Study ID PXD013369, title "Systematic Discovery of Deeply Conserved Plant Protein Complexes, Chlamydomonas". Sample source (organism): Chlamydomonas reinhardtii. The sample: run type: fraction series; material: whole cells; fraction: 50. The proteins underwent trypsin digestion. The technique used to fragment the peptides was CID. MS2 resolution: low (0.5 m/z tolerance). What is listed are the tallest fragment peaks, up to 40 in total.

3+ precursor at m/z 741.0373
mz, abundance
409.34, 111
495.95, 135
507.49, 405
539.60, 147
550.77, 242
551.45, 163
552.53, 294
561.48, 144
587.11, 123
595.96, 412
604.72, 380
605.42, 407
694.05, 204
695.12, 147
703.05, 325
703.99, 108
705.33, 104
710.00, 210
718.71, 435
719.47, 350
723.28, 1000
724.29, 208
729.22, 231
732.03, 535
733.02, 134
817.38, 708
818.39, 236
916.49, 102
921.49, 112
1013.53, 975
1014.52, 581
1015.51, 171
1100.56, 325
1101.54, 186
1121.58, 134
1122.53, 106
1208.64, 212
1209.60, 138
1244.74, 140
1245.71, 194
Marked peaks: 817.38 [y(7)+]; 409.34 [y(7)++]; 916.49 [y(8)+]; 1013.53 [y(9)+]; 507.49 [y(9)++]; 1100.56 [y(10)+]; 550.77 [y(10)++]; 921.49 [b(10)+]; 1121.58 [b(12)+]; 561.48 [b(12)++]; 1208.64 [b(13)+]; 604.72 [b(13)++]; 703.05 [b(15)++]; 495.95 [b(11)-H2O++]; 552.53 [b(12)-H2O++]; 595.96 [b(13)-H2O++]; 694.05 [b(15)-H2O++]; 818.39 [y(7)+ M+1]; 1014.52 [y(9)+ M+1]; 1101.54 [y(10)+ M+1]; 1122.53 [b(12)+ M+1]; 1209.60 [b(13)+ M+1]
Proposed peptide: VGAAGHVEEASLSPVPEEVSEK
Confidence: possible
Precursor neutral mass: 2220.090 Da